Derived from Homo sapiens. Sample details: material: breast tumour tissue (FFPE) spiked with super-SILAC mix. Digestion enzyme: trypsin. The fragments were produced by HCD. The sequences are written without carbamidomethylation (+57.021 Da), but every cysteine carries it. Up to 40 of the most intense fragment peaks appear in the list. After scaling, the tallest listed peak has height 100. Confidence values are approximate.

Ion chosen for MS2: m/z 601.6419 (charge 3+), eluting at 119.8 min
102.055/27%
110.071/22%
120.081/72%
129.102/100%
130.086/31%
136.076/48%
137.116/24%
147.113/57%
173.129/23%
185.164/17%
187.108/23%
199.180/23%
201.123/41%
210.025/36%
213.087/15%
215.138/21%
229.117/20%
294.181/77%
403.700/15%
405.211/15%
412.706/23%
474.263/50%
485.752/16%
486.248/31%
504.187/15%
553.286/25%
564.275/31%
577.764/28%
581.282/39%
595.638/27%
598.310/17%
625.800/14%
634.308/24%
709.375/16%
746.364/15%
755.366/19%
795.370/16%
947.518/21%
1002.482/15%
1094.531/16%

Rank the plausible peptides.
RFNYKDNTDLIEFK
How sure: 0.99

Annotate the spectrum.
y1 = 147.113 | y2 = 294.181 | y9 = 1094.531 | b4 = 581.282 | b5 = 709.375 | b6++ = 412.706 | b9++ = 577.764 | b10++ = 634.308 | b12++ = 755.366 | y1-H2O = 129.102 | y1-NH3 = 130.086 | y3-H2O = 405.211 | b6-H2O++ = 403.700 | b10-NH3++ = 625.800 | b12-H2O++ = 746.364 | a4 = 553.286 | parent-H2O+++ = 595.638 | int. DL-CO = 201.123 | int. DL = 229.117 | imm(E) = 102.055 | imm(F) = 120.081 | imm(Y) = 136.076